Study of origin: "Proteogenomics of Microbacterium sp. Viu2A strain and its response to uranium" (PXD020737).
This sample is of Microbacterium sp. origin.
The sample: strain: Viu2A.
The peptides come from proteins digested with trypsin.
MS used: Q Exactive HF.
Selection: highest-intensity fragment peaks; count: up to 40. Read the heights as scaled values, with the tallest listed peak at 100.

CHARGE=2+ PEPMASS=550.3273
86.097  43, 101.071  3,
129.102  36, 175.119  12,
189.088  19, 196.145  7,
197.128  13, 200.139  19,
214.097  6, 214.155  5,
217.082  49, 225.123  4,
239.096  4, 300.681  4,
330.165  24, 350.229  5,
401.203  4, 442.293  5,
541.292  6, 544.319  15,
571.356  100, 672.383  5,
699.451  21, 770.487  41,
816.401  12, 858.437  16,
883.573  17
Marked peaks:
| m/z | ion |
|---|---|
| 175.119 | y1+ |
| 571.356 | y5+ |
| 699.451 | y6+ |
| 350.229 | y6++ |
| 770.487 | y7+ |
| 883.573 | y8+ |
| 442.293 | y8++ |
| 217.082 | b2+ |
| 330.165 | b3+ |
| 401.203 | b4+ |
| 189.088 | a2+ |
| 197.128 | int PV |
| 200.139 | int AK |
| 86.097 | immonium L/I |
Sequences that fit: {"SEIAKPVLSR": 0.99}
Modified residues: none
Calculated monoisotopic mass: 1098.6397 Da
Precursor mass error: +0.3 ppm
Explained intensity: 75%
Protein match: Uroporphyrinogen-III synthase (NMQ05_16295, A0ACD4B4N8)
Residues: 146-155
Measured neutral mass: 1098.640 Da
Residues whose order the peaks leave open: S1-E2, P6-S9